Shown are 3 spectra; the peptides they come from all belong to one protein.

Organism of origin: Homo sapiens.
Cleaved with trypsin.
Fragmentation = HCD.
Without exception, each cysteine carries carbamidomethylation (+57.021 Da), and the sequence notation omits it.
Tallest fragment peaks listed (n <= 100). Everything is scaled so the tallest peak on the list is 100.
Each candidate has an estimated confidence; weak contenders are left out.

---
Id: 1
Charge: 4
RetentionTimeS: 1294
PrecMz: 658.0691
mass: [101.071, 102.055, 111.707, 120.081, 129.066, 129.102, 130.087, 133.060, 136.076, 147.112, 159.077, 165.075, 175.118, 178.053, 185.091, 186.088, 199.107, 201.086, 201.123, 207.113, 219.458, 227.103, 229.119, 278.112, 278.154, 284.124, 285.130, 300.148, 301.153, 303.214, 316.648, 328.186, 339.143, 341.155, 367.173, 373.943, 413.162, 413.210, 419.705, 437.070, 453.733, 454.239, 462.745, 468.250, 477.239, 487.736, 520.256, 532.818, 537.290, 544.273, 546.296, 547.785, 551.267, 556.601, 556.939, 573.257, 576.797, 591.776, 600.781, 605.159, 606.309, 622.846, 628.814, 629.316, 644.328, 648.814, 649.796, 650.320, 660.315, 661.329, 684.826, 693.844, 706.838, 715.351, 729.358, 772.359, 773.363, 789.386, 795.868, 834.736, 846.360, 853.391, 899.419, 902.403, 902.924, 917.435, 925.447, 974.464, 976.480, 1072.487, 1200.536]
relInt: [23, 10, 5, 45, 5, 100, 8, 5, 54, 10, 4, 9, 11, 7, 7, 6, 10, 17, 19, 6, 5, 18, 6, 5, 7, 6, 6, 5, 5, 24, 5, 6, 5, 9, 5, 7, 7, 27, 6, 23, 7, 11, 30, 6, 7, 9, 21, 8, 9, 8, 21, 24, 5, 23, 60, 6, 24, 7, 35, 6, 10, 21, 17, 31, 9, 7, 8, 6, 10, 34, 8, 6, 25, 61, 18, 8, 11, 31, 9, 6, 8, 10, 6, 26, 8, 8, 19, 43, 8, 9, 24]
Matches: {"SHRGVCKVDLYNPEGQQDQDRK": "near certain, 99%"}
Fragment ions: y1 147.112, y2 303.214, y4 546.296, y5 661.329, y6 789.386, y7 917.435, y8 974.464, y8^2 487.736, y10^2 600.781, y13^2 795.868, y14^2 853.391, y15^2 902.924, b5 537.290, b7^2 413.210, b8^2 462.745, b9^2 520.256, b10^2 576.797, b12^2 715.351, b12^3 477.239, y1-H2O 129.102, y1-NH3 130.087, y6-NH3 772.359, y7-H2O 899.419, y10-H2O^2 591.776, b8-H2O^2 453.733, b12-NH3^2 706.838, int(GQ) 186.088, int(PE-CO) 199.107, int(DL-CO) 201.123, int(PE) 227.103, int(DL) 229.119, int(YN) 278.112, int(PEG) 284.124, int(VDL) 328.186, imm(Q) 101.071, imm(E) 102.055, imm(Y) 136.076

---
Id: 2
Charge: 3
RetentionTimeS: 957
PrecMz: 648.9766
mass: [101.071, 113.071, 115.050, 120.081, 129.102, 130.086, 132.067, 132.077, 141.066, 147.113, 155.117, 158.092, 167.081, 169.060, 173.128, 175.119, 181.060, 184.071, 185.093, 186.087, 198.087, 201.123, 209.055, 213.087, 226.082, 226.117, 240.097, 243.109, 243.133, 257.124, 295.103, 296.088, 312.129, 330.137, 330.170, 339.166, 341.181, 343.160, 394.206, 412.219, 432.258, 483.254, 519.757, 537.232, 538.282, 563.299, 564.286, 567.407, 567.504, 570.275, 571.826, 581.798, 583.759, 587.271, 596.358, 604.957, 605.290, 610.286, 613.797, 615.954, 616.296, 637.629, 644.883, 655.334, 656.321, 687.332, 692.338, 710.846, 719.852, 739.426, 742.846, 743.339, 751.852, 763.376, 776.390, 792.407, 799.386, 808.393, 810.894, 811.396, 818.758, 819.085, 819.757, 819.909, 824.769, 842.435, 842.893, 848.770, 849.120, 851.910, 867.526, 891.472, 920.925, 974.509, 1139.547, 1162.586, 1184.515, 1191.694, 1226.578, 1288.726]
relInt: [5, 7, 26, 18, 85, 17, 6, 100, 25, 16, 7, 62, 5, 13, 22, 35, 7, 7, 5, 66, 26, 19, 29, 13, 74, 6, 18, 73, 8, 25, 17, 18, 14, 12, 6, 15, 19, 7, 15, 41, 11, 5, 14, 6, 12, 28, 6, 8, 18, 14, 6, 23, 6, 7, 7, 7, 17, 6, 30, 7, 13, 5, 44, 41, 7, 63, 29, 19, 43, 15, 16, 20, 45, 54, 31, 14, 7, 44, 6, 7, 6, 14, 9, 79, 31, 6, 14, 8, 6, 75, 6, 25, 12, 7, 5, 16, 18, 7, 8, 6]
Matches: {"NQSLEFSTM[Oxidation]KAEMKER": "near certain, 99%"}
Fragment ions: y1 175.119, y3 432.258, y4 563.299, y5 692.338, y6 763.376, y7 891.472, y8^2 519.757, y9 1139.547, y9^2 570.275, y10 1226.578, y10^2 613.797, y11^2 687.332, y12^2 751.852, y13^2 808.393, y14^2 851.910, b2 243.109, b3 330.137, y1-NH3 158.092, y8-CH4SO 974.509, y9-CH4SO^2 538.282, y10-CH4SO 1162.586, y10-CH4SO^2 581.798, y11-CH4SO^2 655.334, y12-CH4SO^2 719.852, y12-H2O^2 742.846, y12-NH3^2 743.339, y13-CH4SO^2 776.390, y13-H2O^2 799.386, y14-CH4SO^2 819.909, b2-NH3 226.082, b3-H2O 312.129, imm(Q) 101.071, imm(F) 120.081

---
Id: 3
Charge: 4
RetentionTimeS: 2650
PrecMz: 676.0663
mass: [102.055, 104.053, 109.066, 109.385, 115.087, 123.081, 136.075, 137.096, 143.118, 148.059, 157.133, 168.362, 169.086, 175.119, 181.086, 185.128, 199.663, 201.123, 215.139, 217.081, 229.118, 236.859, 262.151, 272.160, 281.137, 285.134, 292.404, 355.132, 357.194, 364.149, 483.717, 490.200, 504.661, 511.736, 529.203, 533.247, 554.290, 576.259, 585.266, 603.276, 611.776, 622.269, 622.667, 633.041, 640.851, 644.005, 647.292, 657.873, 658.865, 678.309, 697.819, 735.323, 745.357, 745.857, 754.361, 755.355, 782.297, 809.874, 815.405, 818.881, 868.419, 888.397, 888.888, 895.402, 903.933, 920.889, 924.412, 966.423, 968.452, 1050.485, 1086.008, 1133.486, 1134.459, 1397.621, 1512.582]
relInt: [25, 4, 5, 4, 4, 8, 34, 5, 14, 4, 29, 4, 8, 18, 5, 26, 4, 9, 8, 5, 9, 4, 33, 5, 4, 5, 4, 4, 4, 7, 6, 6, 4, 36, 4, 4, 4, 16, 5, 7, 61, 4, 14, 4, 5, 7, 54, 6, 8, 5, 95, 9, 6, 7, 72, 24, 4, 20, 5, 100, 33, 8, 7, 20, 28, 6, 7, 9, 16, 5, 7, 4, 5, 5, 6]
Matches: {"IASEMAYEAVELTAAEMRGTGEESR": "near certain, 99%"}
Fragment ions: y1 175.119, y2 262.151, y6 678.309, y7 735.323, y9^2 511.736, y10^2 576.259, y11^2 611.776, y12^2 647.292, y13^2 697.819, y14^2 754.361, y15^2 818.881, y16^2 868.419, y17^2 903.933, y18^2 968.452, b2 185.128, b3 272.160, b6 603.276, b9 966.423, y14-H2O^2 745.357, y15-H2O^2 809.874, b6-H2O 585.266, a2 157.133, int(VE-CO) 201.123, int(LT) 215.139, int(SE) 217.081, int(VE) 229.118, int(AYE) 364.149, imm(E) 102.055, imm(M) 104.053, imm(Y) 136.075, y14-H2O^2 iso1 745.857

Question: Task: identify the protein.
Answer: A-kinase anchor protein 4 (AKAP4, Q5JQC9).

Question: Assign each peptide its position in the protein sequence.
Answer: SHRGVCKVDLYNPEGQQDQDRK (19-40), IASEMAYEAVELTAAEMRGTGEESR (270-294), NQSLEFSTMKAEMKER (462-477).

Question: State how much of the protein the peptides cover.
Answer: That is 63 of 854 residues, so 7%.